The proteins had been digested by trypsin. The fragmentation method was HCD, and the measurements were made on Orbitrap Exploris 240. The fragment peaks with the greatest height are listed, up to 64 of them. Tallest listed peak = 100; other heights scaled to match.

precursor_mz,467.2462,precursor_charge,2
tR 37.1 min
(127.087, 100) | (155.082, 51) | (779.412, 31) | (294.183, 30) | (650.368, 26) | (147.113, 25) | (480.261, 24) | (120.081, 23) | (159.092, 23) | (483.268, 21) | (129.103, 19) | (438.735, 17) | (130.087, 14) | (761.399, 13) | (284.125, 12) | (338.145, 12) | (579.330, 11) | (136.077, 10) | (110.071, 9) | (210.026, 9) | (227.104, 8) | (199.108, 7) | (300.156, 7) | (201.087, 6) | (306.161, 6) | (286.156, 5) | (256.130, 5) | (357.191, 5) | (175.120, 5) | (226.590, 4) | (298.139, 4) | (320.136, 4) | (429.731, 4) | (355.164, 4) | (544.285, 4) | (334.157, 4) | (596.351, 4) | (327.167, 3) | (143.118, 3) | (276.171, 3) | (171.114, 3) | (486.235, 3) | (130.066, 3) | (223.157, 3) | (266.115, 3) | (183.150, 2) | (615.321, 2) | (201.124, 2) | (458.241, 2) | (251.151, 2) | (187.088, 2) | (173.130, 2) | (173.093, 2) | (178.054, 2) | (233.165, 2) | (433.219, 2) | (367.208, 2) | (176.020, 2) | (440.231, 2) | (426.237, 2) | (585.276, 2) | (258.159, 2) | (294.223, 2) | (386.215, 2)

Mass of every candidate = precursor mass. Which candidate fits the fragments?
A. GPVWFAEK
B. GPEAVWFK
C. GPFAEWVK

Option B. Ion types: b and y; matched: 5 for A, 10 for B and 4 for C.

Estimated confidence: 0.99
Labelled peaks: 147.11 y1 | 294.18 y2 | 480.26 y3 | 579.33 y4 | 650.37 y5 | 779.41 y6 | 438.74 y7++ | 155.08 b2 | 284.13 b3 | 355.16 b4 | 129.10 y1-H2O | 130.09 y1-NH3 | 276.17 y2-H2O | 761.40 y6-H2O | 429.73 y7-H2O++ | 266.12 b3-H2O | 127.09 a2 | 256.13 a3 | 327.17 a4 | 458.24 parent-H2O++ | 143.12 internal-AV-CO | 171.11 internal-AV | 173.09 internal-EA-CO | 199.11 internal-PE-CO | 201.09 internal-EA | 227.10 internal-PE | 258.16 internal-VW-CO | 286.16 internal-VW | 298.14 internal-PEA | 300.16 internal-EAV | 306.16 internal-WF-CO | 334.16 internal-WF | 357.19 internal-AVW | 486.24 internal-EAVW | 120.08 Imm-F | 159.09 Imm-W